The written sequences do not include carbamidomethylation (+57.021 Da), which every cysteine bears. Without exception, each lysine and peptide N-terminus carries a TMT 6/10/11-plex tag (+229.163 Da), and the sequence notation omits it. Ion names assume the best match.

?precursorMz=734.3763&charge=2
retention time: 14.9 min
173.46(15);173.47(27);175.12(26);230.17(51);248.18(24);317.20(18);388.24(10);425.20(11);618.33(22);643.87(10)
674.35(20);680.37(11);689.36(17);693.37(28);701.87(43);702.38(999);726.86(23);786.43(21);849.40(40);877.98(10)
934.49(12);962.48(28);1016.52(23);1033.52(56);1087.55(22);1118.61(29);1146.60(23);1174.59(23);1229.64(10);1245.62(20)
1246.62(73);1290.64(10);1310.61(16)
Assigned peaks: 175.12: y1, 317.20: b1, 388.24: b2, 618.33: b4, 689.36: b5, 849.40: b6, 962.48: b7, 1033.52: b8, 1146.60: b9, 786.43: y7-CH4SO, 1016.52: y9-CH4SO, 1087.55: y10-CH4SO, 1229.64: b10-CH4SO, 934.49: a7, 1118.61: a9, 702.38: parent-CH4SO++, 230.17: whole tag
Possible identities: {"SATEACIAIM(ox)R": "90%"}
Modifications: oxidation on M10
Monoisotopic mass: 1466.7424 Da
Error: -3.0 ppm
Share of listed intensity explained: 79%
Measured neutral mass: 1466.738 Da
Stretches of unproven order: T3-E4

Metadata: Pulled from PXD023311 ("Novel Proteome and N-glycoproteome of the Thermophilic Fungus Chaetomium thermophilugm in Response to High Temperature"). The sample under study is from Thermochaetoides thermophila. Sample details: strain: CGMCC 3.17990; material: mycelium; medium: CCM medium; time: 3 days growth; temperature: 30, 50 and 55 °C mixed in one TMT set; fraction: 6. The protein sample was treated with trypsin for digestion. Acquisition details: instrument Q Exactive Plus, fragmentation HCD.